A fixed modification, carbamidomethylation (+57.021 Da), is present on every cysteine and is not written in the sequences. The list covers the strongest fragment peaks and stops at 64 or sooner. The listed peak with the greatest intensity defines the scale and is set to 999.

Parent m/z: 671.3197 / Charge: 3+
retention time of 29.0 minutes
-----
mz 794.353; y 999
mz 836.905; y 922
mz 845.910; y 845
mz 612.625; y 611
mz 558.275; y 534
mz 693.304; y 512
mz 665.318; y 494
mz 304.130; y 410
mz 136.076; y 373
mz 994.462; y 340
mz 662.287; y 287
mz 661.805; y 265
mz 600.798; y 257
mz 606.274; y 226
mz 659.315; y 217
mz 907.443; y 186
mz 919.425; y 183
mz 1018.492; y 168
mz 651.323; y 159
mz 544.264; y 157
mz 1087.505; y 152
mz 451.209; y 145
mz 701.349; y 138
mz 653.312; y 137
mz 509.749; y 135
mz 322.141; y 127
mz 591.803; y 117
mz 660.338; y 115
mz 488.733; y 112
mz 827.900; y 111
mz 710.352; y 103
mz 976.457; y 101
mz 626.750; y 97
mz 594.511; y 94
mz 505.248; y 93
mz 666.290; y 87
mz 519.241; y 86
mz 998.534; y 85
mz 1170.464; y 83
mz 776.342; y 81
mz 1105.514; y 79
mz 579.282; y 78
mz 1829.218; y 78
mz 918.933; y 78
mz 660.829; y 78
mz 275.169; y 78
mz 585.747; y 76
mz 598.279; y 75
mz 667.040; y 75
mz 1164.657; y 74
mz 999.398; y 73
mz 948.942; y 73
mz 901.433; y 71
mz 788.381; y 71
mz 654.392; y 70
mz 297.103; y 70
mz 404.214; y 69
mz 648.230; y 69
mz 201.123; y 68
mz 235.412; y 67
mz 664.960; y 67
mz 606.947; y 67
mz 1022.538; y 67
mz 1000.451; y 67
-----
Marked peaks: [(275.169, "y3 +GAK"), (404.214, "y4 +E"), (519.241, "y5 +D"), (606.274, "y6 +S"), (693.304, "y7 +S"), (794.353, "y8 +T"), (907.443, "y9 +L"), (994.462, "y10 +S"), (710.352, "y15 2+"), (845.910, "y18 2+ +PSS"), (322.141, "b3 +ASY"), (919.425, "b10"), (1018.492, "b11 +V"), (1105.514, "b12 +S"), (201.123, "y2-NH3"), (776.342, "y8-H2O"), (976.457, "y10-H2O"), (488.733, "y10-H2O 2+"), (653.312, "y14-NH3 2+"), (701.349, "y15-H2O 2+"), (788.381, "y17-H2O 2+"), (836.905, "y18-H2O 2+"), (918.933, "y19-NH3 2+"), (304.130, "b3-H2O"), (1087.505, "b12-H2O"), (665.318, "p-H2O 3+"), (136.076, "imm(Y)")]
Assignment: ASYPSSPASAVSLTSSDEGAK
Assignment confidence: 99%
Runners-up: none
Modifications: none
Chemical formula: C84H134N22O35
Bond coverage: 11 of 20
Precursor neutral mass: 2010.937 Da

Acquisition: Fragmentation = HCD. The peptides are synthetic standards.